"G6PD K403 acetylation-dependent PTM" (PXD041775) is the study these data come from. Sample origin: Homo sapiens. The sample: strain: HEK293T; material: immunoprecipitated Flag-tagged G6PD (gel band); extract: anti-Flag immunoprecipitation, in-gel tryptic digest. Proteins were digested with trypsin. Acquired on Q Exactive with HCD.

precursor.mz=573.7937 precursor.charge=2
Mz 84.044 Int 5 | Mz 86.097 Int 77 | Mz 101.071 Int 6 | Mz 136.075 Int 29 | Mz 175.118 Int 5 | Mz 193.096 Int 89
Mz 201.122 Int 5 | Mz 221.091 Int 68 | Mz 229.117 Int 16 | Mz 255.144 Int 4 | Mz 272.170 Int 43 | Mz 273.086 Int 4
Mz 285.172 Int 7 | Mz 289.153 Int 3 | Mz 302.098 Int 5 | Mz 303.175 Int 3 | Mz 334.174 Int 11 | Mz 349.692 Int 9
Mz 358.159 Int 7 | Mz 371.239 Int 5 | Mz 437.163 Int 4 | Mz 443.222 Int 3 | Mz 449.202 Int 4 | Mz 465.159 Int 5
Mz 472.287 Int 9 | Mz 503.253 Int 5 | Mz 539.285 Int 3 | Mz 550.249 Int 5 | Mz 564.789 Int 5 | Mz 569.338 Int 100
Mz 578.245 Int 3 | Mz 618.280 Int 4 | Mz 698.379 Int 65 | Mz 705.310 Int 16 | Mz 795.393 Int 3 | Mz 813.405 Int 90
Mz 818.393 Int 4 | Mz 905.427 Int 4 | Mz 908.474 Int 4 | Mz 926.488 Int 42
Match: unidentified